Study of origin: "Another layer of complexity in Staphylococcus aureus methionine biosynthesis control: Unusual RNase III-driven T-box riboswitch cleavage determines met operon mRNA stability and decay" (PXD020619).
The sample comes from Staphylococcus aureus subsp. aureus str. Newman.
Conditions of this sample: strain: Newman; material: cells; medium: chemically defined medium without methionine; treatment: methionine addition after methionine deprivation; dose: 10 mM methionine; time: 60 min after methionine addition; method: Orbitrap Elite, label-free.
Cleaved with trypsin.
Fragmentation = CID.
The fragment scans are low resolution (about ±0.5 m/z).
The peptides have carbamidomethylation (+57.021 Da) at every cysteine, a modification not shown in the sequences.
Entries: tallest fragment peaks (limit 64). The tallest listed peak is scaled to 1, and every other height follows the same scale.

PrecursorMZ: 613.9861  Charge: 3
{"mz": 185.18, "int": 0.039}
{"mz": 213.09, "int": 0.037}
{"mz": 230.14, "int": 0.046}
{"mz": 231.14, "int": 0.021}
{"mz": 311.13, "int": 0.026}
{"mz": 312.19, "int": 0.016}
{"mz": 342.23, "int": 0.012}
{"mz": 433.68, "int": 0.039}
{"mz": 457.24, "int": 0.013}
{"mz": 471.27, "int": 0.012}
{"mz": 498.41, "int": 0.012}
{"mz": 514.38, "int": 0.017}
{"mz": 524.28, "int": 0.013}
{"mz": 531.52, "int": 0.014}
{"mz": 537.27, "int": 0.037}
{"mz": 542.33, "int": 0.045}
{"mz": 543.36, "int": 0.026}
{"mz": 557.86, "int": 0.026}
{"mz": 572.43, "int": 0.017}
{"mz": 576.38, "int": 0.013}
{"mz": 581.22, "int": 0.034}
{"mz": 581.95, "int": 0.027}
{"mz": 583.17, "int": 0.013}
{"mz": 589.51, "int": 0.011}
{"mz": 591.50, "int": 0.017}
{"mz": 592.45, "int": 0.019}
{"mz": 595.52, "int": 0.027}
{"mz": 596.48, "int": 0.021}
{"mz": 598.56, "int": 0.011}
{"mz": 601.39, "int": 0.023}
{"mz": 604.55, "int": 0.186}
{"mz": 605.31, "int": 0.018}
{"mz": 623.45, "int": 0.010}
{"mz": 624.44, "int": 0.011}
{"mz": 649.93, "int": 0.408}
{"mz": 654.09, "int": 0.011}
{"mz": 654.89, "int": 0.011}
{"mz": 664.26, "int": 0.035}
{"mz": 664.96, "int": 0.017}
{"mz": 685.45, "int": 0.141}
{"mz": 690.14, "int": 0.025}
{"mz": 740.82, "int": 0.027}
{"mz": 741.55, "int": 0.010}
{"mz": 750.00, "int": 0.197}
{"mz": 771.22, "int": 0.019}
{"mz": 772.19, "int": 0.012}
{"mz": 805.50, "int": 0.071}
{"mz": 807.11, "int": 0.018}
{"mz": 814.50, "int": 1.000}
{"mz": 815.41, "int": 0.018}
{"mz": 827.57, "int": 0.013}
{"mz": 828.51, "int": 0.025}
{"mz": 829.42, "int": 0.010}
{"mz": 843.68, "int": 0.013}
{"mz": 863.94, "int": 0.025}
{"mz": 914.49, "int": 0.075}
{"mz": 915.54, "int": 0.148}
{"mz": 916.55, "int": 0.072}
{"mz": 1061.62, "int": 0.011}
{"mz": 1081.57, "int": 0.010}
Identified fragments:
a2: 185.18
b2: 213.09
y11+++: 433.68
b5: 542.33
y9++: 557.86
y10++: 601.39
y11++: 649.93
y12++: 685.45
y13++: 750.00
y14++: 814.50
y15++: 863.94
Assignment: LVEEAPSPILDDETRR (0.90)
Formula: C78H130N22O29
Monoisotopic mass: 1838.9374 Da
Share of listed intensity explained: 59%
Cleavages seen: 7 of 15
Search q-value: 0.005
Neutral mass: 1838.936 Da
Order not fixed by the main ion series: P8-R16